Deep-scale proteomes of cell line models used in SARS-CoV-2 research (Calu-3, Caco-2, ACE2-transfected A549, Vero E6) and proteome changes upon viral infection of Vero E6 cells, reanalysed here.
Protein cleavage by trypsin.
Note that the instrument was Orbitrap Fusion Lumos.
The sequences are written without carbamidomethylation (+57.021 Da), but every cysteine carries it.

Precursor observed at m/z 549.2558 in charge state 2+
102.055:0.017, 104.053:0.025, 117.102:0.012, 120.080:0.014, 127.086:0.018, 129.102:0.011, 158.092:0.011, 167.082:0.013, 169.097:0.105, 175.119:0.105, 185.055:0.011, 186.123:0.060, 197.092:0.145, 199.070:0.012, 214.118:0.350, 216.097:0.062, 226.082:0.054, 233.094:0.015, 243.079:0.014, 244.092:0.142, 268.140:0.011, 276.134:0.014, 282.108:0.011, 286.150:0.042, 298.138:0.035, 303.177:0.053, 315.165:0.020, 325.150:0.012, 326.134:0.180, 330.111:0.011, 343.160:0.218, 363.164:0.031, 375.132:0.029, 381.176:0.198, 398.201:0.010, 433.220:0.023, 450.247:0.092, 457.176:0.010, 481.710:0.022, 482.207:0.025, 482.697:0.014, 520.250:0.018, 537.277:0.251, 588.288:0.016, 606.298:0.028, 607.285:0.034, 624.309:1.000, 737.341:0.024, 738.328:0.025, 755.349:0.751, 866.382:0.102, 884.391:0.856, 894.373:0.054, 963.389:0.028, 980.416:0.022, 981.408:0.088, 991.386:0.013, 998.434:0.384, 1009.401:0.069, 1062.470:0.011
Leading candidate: VNEMSSFQR
Match probability: 99%
Alternative assignments: none in contention
PTMs: none; Chemical formula: C45H72N14O16S; Calculated monoisotopic mass: 1096.4971 Da; Mass error: -0.1 ppm; Backbone bonds with an ion: 8 of 8; Order not fixed by the main ion series: none
Fragment assignments:
- immonium E, 102.06
- immonium M, 104.05
- immonium F, 120.08
- y1-NH3, 158.09
- y1, 175.12
- a2, 186.12
- b2-NH3, 197.09
- b2, 214.12
- NE-CO internal, 216.10
- NE-H2O internal, 226.08
- NE internal, 244.09
- FQ internal, 276.13
- y2-NH3, 286.15
- y2, 303.18
- a3, 315.17
- b3-H2O, 325.15
- b3-NH3, 326.13
- b3, 343.16
- SFQ internal, 363.16
- NEM internal, 375.13
- y3-NH3, 433.22
- y3, 450.25
- b4-NH3, 457.18
- y4-NH3, 520.25
- y4, 537.28
- y5-H2O, 606.30
- y5-NH3, 607.29
- y5, 624.31
- y6-H2O, 737.34
- y6-NH3, 738.33
- y6, 755.35
- y7-H2O, 866.38
- y7, 884.39
- y8-H2O, 980.42
- y8-NH3, 981.41
- y8, 998.43